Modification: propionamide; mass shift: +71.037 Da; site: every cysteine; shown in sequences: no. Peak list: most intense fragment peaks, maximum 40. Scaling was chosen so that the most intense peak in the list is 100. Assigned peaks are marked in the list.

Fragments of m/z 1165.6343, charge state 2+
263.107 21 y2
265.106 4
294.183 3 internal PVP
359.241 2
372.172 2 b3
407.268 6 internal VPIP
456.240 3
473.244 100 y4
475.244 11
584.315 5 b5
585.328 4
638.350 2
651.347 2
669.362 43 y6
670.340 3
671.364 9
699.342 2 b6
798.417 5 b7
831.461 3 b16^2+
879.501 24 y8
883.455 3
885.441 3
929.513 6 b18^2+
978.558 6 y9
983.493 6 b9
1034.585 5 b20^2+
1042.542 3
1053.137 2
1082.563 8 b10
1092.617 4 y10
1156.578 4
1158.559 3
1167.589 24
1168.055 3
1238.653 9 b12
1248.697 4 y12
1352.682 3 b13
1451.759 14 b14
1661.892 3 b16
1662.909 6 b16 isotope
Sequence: YAHLVDVGQVGVNVPIPVPLPM(ox) (prob. 80%); or YAHLVDVGQVGVNVPIPVPLP(ox)M (prob. 15%)
Localization is not certain.
Source protein: Methylmalonate-semialdehyde/malonate-semialdehyde dehydrogenase [acylating], mitochondrial (ALDH6A1, Q02252) | Species: Homo sapiens

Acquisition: This sample is of Homo sapiens origin. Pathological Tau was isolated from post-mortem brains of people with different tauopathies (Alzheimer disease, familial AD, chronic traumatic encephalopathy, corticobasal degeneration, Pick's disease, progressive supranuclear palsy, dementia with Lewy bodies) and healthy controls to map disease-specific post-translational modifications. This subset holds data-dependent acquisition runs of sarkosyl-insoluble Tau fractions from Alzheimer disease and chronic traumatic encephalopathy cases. Recorded for this sample: material: cerebral cortex; clinical group: chronic traumatic encephalopathy; extract: sarkosyl-insoluble fraction. Enzyme: trypsin. Data were collected on timsTOF Pro.